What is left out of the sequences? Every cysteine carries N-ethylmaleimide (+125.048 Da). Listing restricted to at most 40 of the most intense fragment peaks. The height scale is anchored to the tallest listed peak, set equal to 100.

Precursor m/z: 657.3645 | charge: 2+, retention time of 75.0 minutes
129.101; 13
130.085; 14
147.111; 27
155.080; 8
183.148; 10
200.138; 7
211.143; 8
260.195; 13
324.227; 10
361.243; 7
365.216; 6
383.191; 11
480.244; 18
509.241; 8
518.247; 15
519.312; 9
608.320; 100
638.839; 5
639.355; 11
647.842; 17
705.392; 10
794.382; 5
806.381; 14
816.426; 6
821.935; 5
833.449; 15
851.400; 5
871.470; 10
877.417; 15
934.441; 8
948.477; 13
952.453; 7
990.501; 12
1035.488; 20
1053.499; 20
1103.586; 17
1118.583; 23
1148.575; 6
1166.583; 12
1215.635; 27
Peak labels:
806.381	y7+
877.417	y8+
990.501	y9+
1103.586	y10+
211.143	b2+
324.227	b3+
183.148	a2+
Sequence: PILLAGLESMNR
Confidence: 90%
Molecular formula: C57H100N16O17S
Monoisotopic mass: 1312.7173 Da
Intensity explained: 15%
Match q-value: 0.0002

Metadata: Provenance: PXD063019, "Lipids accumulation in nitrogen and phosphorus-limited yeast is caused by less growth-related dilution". Organisms in this study: Yarrowia lipolytica and Rhodotorula toruloides. Recorded for this sample: strain: IFO0880; material: cells; method: label-free data-dependent acquisition, Orbitrap Fusion Lumos. Digestion: trypsin. MS/MS fragmentation: HCD.